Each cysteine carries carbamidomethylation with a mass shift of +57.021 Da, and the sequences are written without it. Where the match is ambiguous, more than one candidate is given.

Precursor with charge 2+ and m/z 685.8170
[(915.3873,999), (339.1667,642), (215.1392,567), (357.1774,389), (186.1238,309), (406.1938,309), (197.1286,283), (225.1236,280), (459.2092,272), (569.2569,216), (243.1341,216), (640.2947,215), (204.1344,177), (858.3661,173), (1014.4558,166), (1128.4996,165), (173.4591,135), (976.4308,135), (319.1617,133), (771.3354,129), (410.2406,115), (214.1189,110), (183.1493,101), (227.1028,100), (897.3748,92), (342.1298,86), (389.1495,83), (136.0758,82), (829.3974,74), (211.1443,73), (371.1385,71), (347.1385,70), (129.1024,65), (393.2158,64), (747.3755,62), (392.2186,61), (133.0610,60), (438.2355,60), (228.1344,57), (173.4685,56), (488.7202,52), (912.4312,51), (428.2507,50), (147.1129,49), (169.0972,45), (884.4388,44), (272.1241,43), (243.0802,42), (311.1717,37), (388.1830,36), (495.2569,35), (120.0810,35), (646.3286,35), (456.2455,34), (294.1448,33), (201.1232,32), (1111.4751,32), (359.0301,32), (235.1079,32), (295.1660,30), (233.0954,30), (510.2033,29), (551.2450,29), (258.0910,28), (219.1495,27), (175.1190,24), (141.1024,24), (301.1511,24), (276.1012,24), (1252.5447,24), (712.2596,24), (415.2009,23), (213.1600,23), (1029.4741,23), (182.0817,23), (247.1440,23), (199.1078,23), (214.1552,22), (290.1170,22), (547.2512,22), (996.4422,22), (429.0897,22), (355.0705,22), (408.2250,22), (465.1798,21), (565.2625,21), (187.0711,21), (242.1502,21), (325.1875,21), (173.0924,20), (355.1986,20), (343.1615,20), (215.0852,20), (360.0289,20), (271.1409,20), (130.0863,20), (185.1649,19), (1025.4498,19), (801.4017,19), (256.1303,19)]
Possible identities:
1. ELNVGSMAYSDGK	0.99
Theoretical neutral mass: 1369.6184 Da | Mass error: +0.8 ppm | Bonds covered: 11 of 12
Fragment ions: 129.1024 y1-H2O+; 130.0863 y1-NH3+; 136.0758 imm. Y; 147.1129 y1+; 186.1238 y2-H2O+; 204.1344 y2+; 214.1189 int NV; 215.1392 a2+; 225.1236 b2-H2O+; 228.1344 int LN; 235.1079 int AY; 243.1341 b2+; 258.0910 int GSM-H2O; 271.1409 int NVG; 276.1012 int GSM; 290.1170 int SMA; 301.1511 y3-H2O+; 319.1617 y3+; 339.1667 b3-H2O+; 347.1385 int GSMA; 357.1774 b3+; 388.1830 y4-H2O+; 406.1938 y4+; 428.2507 a4+; 438.2355 b4-H2O+; 456.2455 b4+; 495.2569 b5-H2O+; 551.2450 y5-H2O+; 569.2569 y5+; 640.2947 y6+; 771.3354 y7+; 858.3661 y8+; 897.3748 y9-H2O+; 915.3873 y9+; 996.4422 y10-H2O+; 1014.4558 y10+; 1111.4751 y11-NH3+; 1128.4996 y11+

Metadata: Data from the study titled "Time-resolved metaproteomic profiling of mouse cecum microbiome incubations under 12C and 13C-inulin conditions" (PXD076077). The digesting enzyme was trypsin. Fragmentation: HCD; instrument: Orbitrap Fusion.